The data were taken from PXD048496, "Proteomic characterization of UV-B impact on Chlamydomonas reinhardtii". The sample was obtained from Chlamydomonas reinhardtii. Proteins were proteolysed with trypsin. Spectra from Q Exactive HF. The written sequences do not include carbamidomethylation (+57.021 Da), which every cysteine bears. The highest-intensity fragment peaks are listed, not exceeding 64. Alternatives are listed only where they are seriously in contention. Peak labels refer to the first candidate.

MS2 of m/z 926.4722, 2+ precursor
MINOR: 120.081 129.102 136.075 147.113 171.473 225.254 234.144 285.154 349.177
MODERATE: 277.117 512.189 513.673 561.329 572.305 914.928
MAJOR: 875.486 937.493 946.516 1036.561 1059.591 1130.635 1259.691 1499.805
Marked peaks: [(147.113, "y(1)"), (234.144, "y(2)"), (349.177, "y(3)"), (561.329, "y(5)"), (875.486, "y(9)"), (946.516, "y(10)"), (1059.591, "y(11)"), (1130.635, "y(12)"), (1259.691, "y(13)"), (277.117, "b(2)"), (129.102, "y(1)-18"), (120.081, "immonium F")]
Match: FENTTEALAAATALVDSK - 0.99
Calculated mass: 1850.9262 Da
Precursor mass error: +2.0 ppm
Source protein: Nop domain-containing protein (CHLRE_10g441400v5, A0A2K3DAI9)
Position in protein: 50-67
Observed mass: 1850.930 Da
Order not fixed by the main ion series: F1-E2, N3-T5, A10-A13, L14-V15